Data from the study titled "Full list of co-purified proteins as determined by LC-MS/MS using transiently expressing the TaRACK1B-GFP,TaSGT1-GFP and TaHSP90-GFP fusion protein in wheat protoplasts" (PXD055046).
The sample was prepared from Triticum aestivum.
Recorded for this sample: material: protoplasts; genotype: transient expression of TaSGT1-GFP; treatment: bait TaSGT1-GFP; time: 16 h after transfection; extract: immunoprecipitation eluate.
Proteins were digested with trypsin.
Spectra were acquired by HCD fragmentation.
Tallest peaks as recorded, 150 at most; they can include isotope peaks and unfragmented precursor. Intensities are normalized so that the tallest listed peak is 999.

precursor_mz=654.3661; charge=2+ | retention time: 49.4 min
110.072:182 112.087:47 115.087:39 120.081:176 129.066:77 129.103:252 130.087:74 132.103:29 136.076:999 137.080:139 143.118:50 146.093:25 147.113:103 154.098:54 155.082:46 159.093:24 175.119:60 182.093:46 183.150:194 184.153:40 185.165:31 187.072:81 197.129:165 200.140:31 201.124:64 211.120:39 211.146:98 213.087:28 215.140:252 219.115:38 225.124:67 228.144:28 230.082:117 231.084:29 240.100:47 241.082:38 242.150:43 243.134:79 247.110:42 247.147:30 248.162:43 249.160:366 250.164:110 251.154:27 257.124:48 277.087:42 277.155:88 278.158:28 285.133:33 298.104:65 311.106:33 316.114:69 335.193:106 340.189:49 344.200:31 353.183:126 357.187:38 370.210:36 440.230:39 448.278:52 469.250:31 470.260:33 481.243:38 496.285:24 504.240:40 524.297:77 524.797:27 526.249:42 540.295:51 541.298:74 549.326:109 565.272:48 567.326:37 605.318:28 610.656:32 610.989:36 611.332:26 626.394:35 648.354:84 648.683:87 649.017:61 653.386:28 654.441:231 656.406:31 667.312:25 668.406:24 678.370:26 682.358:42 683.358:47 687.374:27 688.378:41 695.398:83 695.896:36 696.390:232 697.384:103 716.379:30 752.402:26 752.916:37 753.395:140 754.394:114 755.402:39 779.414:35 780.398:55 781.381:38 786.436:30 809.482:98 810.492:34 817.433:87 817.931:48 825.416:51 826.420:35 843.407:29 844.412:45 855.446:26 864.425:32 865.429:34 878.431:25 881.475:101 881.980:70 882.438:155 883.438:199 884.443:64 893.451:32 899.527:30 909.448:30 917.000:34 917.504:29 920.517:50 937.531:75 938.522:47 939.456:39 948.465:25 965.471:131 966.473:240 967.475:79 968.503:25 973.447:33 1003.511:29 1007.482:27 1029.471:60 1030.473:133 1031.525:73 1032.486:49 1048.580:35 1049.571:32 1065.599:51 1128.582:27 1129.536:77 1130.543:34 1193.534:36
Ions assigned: Imm-F at 120.081; y1-H2O at 129.103; y1-NH3 at 130.087; y1 at 147.113; a2 at 215.140; b2-H2O at 225.124; b2 at 243.134; y2 at 248.162; y3 at 335.193; y6-NH3++ at 340.189; b3-H2O at 353.183; int. IQQ at 370.210; y4 at 448.278; b4-H2O at 481.243; y9-H2O++ at 524.297; y9-H2O++ iso1 at 524.797; y5 at 549.326; y6 at 696.390; y7 at 809.482; y7 iso1 at 810.492; y8-NH3 at 920.517; y8 at 937.531; y9-NH3 at 1048.580; y9 at 1065.599
Matches:
- EIQQLFTLSTK (99%)
Molecular formula: C59H98N14O19
Error: +3.3 ppm
Intensity explained: 21%
Cleavages seen: 9 of 10
Observed mass: 1306.718 Da
Order not fixed by the main ion series: E1-I2